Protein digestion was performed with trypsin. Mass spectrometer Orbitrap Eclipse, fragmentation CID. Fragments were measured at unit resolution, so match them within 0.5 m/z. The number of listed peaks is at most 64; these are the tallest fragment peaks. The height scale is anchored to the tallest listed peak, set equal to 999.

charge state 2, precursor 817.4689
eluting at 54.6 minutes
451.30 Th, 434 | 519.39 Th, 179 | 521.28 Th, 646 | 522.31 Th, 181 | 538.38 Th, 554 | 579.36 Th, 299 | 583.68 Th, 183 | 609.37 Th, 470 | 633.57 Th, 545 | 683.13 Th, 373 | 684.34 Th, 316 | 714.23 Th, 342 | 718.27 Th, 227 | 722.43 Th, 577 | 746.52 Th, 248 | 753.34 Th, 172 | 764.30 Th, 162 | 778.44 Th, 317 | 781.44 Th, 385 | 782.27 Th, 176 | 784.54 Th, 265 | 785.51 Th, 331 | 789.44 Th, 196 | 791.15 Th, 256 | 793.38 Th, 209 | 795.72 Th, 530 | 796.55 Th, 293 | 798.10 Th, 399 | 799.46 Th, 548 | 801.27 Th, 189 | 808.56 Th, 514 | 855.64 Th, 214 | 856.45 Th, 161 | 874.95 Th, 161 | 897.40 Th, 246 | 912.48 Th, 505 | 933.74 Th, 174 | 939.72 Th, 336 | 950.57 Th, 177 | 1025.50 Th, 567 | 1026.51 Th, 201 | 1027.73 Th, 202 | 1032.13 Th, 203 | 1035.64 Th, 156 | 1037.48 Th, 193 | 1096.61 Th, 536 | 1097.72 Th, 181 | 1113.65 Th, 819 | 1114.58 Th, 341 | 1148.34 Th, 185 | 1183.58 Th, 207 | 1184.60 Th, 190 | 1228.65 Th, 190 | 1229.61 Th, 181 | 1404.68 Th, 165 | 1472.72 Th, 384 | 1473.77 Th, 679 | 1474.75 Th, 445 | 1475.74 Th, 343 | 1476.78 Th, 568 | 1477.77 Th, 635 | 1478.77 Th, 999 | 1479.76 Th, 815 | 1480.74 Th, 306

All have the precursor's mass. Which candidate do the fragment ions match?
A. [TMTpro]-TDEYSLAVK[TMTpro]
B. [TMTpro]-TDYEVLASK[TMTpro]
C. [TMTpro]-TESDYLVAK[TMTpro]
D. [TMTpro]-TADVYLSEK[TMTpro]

It's B: [TMTpro]-TDYEVLASK[TMTpro]. Tally of matched b and y ions: 5 for A, 13 for B, 5 for C and 4 for D.

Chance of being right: 99%
Interpreted peaks: 1113.65 = y(7), 521.28 = b(2), 722.43 = y(4), 1025.50 = b(6), 538.38 = y(2), 1096.61 = b(7), 808.56 = p-H2O++, 912.48 = b(5), 609.37 = y(3), 451.30 = y(1), 1114.58 = y(7) M+1, 1183.58 = b(8), 1026.51 = b(6) M+1, 1184.60 = b(8) M+1, 1228.65 = y(8), 522.31 = b(2) M+1, 1229.61 = y(8) M+1, 1097.72 = b(7) M+1, 950.57 = y(6)